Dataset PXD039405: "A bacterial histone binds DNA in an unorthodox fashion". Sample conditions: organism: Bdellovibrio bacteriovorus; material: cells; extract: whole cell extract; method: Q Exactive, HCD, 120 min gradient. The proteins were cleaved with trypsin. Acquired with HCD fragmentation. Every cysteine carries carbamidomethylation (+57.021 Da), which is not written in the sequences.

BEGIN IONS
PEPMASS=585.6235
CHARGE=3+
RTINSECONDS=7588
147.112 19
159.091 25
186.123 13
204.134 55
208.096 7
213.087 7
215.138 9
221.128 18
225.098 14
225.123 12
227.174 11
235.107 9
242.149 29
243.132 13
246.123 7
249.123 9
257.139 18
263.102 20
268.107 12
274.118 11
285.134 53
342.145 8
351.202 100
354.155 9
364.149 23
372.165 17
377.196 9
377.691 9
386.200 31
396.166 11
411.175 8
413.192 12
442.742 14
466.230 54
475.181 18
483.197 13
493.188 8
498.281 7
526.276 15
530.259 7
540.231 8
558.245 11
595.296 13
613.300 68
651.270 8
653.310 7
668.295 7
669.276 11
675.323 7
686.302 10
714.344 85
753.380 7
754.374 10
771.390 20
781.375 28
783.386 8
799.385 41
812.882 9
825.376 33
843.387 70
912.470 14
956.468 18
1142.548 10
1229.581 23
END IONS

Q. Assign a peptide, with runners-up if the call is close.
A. LQFHSWIETFDFGK (0.99)

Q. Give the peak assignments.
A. 351.202 is y3+, 714.344 is y6+, 843.387 is y7+, 204.134 is y2+, 466.230 is y4+, 285.134 is internal FH, 799.385 is b6+, 825.376 is y7-H2O+, 242.149 is b2+, 781.375 is b6-H2O+, 159.091 is Imm-W, 1229.581 is y10+, 364.149 is internal TFD, 771.390 is a6+, 263.102 is internal FD, 147.112 is y1+, 221.128 is internal TF-CO, 257.139 is internal FH-CO, 956.468 is y8+, 372.165 is internal FHS, 526.276 is b4+, 225.098 is internal HS, 912.470 is b7+, 186.123 is y2-H2O+, 595.296 is b5-H2O+, 243.132 is internal IE, 225.123 is b2-NH3+, 413.192 is y7-H2O++, 558.245 is internal FHSW, 274.118 is internal SW, 249.123 is internal TF, 235.107 is internal FD-CO, 215.138 is internal IE-CO, 354.155 is internal FHS-H2O, 493.188 is internal ETFD, 411.175 is internal HSW, 246.123 is internal SW-CO, 530.259 is internal WIET, 498.281 is a4+

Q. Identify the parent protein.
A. Aminopeptidase (B9G79_06505, A0A1Z3N6X9, Bdellovibrio bacteriovorus), residues 15 to 28.

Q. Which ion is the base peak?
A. That peak, m/z 351.202, is y3+: the last 3 residues (FGK), charge 1+.

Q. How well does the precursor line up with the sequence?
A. Theory gives m/z 585.6227; the error is then +1.3 ppm.

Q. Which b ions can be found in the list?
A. b2, b4, b6 and b7.